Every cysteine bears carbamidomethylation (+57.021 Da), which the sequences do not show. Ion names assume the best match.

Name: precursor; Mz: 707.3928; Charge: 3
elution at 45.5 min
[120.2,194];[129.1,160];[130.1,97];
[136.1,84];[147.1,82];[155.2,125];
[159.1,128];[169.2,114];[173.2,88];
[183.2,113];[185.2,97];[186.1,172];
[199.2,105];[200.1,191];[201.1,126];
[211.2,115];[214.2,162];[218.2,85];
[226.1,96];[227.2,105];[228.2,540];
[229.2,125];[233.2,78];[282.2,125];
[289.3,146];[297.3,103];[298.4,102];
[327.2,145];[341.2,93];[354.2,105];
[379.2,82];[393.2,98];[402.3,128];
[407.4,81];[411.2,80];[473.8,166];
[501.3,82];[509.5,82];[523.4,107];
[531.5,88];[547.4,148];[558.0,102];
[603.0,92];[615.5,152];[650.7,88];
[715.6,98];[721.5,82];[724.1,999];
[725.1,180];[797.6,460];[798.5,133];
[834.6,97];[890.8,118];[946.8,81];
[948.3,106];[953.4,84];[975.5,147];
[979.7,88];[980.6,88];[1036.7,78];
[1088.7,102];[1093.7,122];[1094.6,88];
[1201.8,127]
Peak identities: 147.1 = y1 +K | 218.2 = y2 +A | 289.3 = y3 +A | 402.3 = y4 +I | 501.3 = y5 +V | 979.7 = y9 | 1036.7 = y10 +G | 1093.7 = y11 +G | 547.4 = y11^2 | 724.1 = y15^2 | 797.6 = y16^2 +F | 890.8 = y18^2 +SV | 228.2 = b2 +LN | 341.2 = b3 +L | 211.2 = b2-NH3 | 411.2 = b4-NH3 | 200.1 = a2 or y2-H2O | 120.2 = imm F | 1094.6 = y11 13C
Possible identities:
1. LNLSVFPGAQGGPLMHVIAAK (0.80)
2. INLSVFPGAQGGPLMHVIAAK (0.20)
Neutral mass: 2119.157 Da

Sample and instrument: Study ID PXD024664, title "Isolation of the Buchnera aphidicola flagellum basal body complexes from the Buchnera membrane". This sample is of Buchnera aphidicola str. APS (Acyrthosiphon pisum) origin. Conditions of this sample: strain: APS (symbiont of Acyrthosiphon pisum); material: Buchnera cells isolated from pea aphids; host: Acyrthosiphon pisum line LSR1, 4th instar. Digested with trypsin. Instrument of acquisition: Orbitrap Fusion. Fragment tolerance: 0.5 m/z.